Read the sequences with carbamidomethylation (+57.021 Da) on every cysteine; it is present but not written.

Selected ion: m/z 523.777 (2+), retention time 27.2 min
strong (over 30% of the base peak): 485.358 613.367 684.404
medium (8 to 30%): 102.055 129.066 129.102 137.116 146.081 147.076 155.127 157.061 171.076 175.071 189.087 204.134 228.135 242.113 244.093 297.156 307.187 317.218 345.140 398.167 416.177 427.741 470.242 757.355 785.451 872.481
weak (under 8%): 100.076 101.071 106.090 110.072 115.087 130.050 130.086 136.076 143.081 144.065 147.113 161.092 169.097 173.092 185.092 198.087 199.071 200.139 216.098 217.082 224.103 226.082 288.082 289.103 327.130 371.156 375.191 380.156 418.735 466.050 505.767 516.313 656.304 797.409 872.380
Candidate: SSSTAPAQLGK
Assignment confidence: almost certain
Mods: none
Explained intensity: 51%
Neutral mass: 1045.539 Da
Order not fixed by the main ion series: A7-Q8
Identified fragments: 613.37 y6+; 684.40 y7+; 147.08 a2+; 175.07 b2+; 872.48 y9+; 244.09 b3-H2O+; 785.45 y8+; 345.14 b4-H2O+; 307.19 y6++; 297.16 PAQ internal; 416.18 b5-H2O+; 171.08 ST-H2O internal; 129.10 y1-H2O+; 427.74 y9-H2O++; 189.09 ST internal; 204.13 y2+; 317.22 y3+; 157.06 b2-H2O+; 147.11 y1+; 101.07 Q immonium; 130.09 y1-NH3+; 169.10 AP internal; 516.31 y5+; 173.09 TA internal; 161.09 ST-CO internal

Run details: The origin of the sample is Homo sapiens. Conditions of this sample: material: cells; strain: 143B.TK- and its rho0 derivative (mixed); method: SILAC labelling, Q Exactive; silac mix: rho0 cells versus parental 143B.TK- cells. Precursors were fragmented using HCD.